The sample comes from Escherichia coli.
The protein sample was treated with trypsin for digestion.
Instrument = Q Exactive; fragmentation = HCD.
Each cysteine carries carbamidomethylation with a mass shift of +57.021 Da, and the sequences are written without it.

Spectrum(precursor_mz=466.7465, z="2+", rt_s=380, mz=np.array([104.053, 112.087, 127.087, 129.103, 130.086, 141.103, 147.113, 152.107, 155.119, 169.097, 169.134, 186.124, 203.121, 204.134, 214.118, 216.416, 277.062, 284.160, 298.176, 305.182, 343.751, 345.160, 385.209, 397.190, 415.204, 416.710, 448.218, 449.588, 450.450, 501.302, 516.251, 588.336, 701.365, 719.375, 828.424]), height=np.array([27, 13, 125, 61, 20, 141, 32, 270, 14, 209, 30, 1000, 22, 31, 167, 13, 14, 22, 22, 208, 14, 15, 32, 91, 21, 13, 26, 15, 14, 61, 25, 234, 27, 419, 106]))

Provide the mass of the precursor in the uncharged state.
The value is 931.478 Da, the product of (m/z − 1.00728) and 2.

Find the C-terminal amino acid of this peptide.
Lysine, i.e. K.

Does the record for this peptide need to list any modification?
Yes. On the peptide: crotonylation on K5.

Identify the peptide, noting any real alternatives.
- NVMSK(cr)TGK | 99%

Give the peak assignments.
ion	m/z
a2+	186.12
y6+	719.38
y5+	588.34
y3+	305.18
b2+	214.12
y1-H2O+	129.10
y4+	501.30
y1+	147.11
int. SK(cr)T	385.21
y2+	204.13
y6-H2O+	701.37
Imm-M	104.05
int. MSK(cr)T	516.25
int. K(cr)T	298.18
int. SK(cr)	284.16
y1-NH3+	130.09
b3+	345.16

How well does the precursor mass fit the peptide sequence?
Computed m/z 466.7471, giving -1.3 ppm error.

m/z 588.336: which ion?
That peak, m/z 588.336, is y5+: the last 5 residues (SKTGK), charge 1+.

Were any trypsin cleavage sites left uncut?
It has none.

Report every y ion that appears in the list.
y1, y2, y3, y4, y5 and y6.